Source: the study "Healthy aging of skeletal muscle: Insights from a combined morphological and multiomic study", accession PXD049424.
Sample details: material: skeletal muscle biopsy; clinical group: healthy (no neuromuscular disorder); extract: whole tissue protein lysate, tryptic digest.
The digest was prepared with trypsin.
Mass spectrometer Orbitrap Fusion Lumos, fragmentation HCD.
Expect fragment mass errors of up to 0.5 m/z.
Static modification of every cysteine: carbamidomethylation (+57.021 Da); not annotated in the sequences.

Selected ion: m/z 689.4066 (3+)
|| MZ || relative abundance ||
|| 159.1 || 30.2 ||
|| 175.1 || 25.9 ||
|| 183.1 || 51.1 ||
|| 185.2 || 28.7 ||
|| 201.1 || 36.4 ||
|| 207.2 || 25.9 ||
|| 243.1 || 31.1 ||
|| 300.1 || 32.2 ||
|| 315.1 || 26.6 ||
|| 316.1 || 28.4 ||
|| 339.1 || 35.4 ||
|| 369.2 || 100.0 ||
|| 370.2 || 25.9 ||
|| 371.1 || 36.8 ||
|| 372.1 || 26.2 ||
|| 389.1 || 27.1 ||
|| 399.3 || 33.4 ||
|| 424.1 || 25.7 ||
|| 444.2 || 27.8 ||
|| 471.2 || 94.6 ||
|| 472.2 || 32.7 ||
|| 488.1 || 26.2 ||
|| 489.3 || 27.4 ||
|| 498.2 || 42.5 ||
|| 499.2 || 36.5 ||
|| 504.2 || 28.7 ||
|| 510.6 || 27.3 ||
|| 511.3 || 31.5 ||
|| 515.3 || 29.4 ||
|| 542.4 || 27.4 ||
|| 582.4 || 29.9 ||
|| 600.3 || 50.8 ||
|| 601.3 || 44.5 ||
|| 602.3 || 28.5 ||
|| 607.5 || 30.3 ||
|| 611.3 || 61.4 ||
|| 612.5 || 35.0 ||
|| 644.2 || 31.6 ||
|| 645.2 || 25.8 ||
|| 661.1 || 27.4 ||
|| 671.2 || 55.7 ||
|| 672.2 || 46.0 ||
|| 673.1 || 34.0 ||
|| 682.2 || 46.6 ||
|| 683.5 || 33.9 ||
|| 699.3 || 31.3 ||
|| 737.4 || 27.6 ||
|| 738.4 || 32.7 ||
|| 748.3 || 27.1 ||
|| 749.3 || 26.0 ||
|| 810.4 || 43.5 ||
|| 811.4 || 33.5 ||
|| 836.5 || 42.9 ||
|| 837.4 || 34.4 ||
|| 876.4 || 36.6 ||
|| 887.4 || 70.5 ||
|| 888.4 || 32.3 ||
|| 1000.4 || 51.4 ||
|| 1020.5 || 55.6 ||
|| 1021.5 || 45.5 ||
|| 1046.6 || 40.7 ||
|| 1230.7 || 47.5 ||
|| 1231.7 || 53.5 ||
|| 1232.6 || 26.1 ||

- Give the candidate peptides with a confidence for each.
  LEGVLGPAVPLPLQALEPPR - 0.99

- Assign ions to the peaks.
  y3 (369.2); y5 (611.3); y9 (1020.5); y11 (1230.7); y6 (682.2); y9+i (1021.5); y7 (810.4); b9 (836.5); y4 (498.2); b11 (1046.6); parent-18^3 (683.5); b4 (399.3); b3 (300.1); b2 (243.1); b11-18^2 or b11-17^2 (515.3); y3^2 (185.2); b8 (737.4); y1 (175.1); y3+i (370.2)

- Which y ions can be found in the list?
  y1, y3, y4, y5, y6, y7, y9 and y11.

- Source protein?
  PGC-1 and ERR-induced regulator in muscle protein 1 (PERM1, Q5SV97), residues 670 to 689.